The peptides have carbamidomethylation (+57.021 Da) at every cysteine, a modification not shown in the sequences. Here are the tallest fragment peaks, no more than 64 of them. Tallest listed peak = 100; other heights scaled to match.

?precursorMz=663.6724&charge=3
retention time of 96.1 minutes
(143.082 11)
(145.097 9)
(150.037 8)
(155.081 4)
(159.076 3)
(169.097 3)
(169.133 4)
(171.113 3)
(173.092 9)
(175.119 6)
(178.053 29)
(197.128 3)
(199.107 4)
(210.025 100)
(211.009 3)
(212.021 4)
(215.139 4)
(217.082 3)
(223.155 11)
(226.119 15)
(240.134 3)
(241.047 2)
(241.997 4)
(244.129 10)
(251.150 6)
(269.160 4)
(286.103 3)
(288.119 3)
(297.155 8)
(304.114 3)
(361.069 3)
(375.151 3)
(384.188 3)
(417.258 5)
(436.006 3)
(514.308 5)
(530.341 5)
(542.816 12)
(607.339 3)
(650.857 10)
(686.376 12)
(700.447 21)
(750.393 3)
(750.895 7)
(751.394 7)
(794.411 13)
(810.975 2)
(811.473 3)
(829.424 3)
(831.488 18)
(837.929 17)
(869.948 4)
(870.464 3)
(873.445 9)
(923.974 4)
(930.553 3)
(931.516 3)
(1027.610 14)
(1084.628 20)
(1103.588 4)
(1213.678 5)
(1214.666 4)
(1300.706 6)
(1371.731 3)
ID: AATASSEASEGPVMGLINKR
Match probability: 0.99
Competing matches: nothing close
Theoretical neutral mass: 1987.9997 Da
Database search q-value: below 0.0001
Order not fixed by the main ion series: G15-L16, N18-K19
Peak identities: 143.082 [b2]; 145.097 [internal AT-28]; 155.081 [internal GP]; 159.076 [internal AS]; 169.133 [internal PV-28]; 171.113 [internal GL]; 173.092 [internal AT]; 175.119 [y1]; 197.128 [internal PV]; 217.082 [internal SE]; 226.119 [b3-18]; 244.129 [b3]; 286.103 [internal SSE-18]; 288.119 [internal SEA]; 297.155 [b4-18]; 304.114 [internal SSE]; 375.151 [internal ASSE]; 384.188 [b5-18]; 417.258 [y3]; 514.308 [y9(2+)]; 530.341 [y4]; 542.816 [y10(2+)]; 607.339 [y11(2+)]; 650.857 [y12(2+)]; 686.376 [y13(2+)]; 700.447 [y6]; 750.895 [y14(2+)]; 751.394 [y14(2+)+i]; 794.411 [y15(2+)]; 831.488 [y7]; 837.929 [y16(2+)]; 873.445 [y17(2+)]; 923.974 [y18(2+)]; 930.553 [y8]; 1027.610 [y9]; 1084.628 [y10]; 1213.678 [y11]; 1300.706 [y12]; 1371.731 [y13]

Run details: The sample was taken from Arabidopsis thaliana. Protein digestion was performed with trypsin. Instrument: Q Exactive Plus.